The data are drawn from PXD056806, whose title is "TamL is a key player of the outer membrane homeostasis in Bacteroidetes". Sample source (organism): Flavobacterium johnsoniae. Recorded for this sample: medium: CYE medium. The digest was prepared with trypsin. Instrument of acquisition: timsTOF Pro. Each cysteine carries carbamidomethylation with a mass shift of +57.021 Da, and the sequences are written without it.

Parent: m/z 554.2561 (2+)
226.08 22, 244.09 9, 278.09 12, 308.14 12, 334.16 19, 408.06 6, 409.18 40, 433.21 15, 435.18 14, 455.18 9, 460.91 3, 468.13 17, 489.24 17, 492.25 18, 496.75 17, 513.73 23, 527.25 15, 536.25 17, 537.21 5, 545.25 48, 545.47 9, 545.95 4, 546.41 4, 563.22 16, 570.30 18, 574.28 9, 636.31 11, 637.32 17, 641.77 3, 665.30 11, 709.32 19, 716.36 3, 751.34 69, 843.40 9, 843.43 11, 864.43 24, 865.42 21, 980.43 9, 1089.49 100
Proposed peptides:
* QDIDFEQGR (firm)
Modifications: none
Formula: C46H70N14O18
Calculated monoisotopic mass: 1106.4993 Da
Precursor error: -1.4 ppm
Share of listed intensity explained: 30%
Cleavages seen: 4 of 8
Observed mass: 1106.498 Da
Residues whose order the peaks leave open: Q1-D2, E6-R9
Annotation: 226.08 b2-H2O, 244.09 b2, 455.18 b4-NH3, 489.24 y4, 545.25 precursor-H2O^2+, 636.31 y5, 751.34 y6, 864.43 y7